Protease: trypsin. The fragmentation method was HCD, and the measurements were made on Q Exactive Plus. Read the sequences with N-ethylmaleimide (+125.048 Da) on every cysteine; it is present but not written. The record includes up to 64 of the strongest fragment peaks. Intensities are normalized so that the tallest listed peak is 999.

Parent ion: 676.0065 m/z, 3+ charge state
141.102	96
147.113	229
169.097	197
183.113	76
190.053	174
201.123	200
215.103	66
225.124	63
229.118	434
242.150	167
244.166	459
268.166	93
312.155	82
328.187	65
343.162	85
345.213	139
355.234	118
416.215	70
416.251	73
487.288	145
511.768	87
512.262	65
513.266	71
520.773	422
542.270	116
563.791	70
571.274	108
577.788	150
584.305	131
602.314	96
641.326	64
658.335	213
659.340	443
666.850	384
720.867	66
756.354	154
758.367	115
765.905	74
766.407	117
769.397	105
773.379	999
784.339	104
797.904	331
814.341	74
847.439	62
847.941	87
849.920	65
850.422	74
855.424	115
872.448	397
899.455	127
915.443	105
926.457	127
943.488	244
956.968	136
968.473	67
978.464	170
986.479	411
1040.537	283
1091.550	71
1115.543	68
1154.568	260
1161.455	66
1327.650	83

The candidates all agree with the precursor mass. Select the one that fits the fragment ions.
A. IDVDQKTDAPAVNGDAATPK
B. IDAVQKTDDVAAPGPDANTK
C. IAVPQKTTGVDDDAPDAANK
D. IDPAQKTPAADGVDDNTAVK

Option: A; peptide: IDVDQKTDAPAVNGDAATPK. Matched fragment ions of the b and y series: 24 for A, 8 for B, 2 for C and 4 for D.

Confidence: 0.99
Annotation: 773.379 is y_8, 244.166 is y_2, 659.340 is y_7, 229.118 is b_2, 520.773 is y_11 2+, 986.479 is b_9, 872.448 is y_9, 1040.537 is y_11, 1154.568 is b_11, 943.488 is y_10, 147.113 is y_1, 201.123 is a_2, 169.097 is int AP, 756.354 is y_8-NH3, 577.788 is b_11 2+, 487.288 is y_5, 345.213 is y_3, 956.968 is y_19 2+, 584.305 is y_6-H2O, 899.455 is y_18 2+, 926.457 is y_10-NH3, 542.270 is b_10 2+, 855.424 is y_9-NH3, 571.274 is b_5, 915.443 is b_8, 602.314 is y_6, 141.102 is int AP-CO, 268.166 is int PAV, 511.768 is y_11-H2O 2+, 343.162 is int VDQ, 1327.650 is y_14, 850.422 is y_17 2+ iso1, 416.251 is y_4, 416.215 is int KTDA, 968.473 is b_9-H2O, 215.103 is int DV, 849.920 is y_17 2+, 328.187 is b_3, 512.262 is y_11-NH3 2+, 641.326 is y_7-H2O